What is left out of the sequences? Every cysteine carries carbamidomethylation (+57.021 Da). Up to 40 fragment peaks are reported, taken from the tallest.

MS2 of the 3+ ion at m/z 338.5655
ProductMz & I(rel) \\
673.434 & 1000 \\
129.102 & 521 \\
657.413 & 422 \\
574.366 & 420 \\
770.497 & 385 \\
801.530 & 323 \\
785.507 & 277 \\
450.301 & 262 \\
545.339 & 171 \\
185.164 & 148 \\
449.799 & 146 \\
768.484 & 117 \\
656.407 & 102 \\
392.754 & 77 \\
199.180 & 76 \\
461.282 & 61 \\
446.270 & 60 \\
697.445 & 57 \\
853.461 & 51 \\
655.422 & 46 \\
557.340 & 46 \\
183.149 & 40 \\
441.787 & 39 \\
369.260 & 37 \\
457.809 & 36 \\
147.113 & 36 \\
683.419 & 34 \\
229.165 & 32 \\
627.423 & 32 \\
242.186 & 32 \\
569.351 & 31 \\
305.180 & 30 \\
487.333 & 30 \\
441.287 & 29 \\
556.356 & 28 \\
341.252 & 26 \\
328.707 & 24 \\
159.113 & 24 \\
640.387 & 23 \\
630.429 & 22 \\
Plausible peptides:
1. VLKVIRTGK: 99%
Mods: none | Monoisotopic mass: 1012.6757 Da | Backbone bonds with an ion: 7 of 8 | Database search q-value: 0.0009 | From protein: Ribosome biogenesis protein NSA2 homolog (NSA2, O95478) | Position in protein: 132-140 | Species: Homo sapiens | Stretches of unproven order: T7-G8
Interpreted peaks: 147.11 y1 | 305.18 y3 | 461.28 y4 | 574.37 y5 | 673.43 y6 | 801.53 y7 | 457.81 y8++ | 341.25 b3 | 129.10 y1-H2O | 556.36 y5-H2O | 557.34 y5-NH3 | 655.42 y6-H2O | 656.41 y6-NH3 | 328.71 y6-NH3++ | 392.75 y7-NH3++ | 185.16 a2 | 242.19 int. LK | 369.26 int. VIR

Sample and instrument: Sample source (organism): Homo sapiens. No protease step here; the peptides were measured undigested. The mass spectrometer used for acquisition was Orbitrap Fusion Lumos.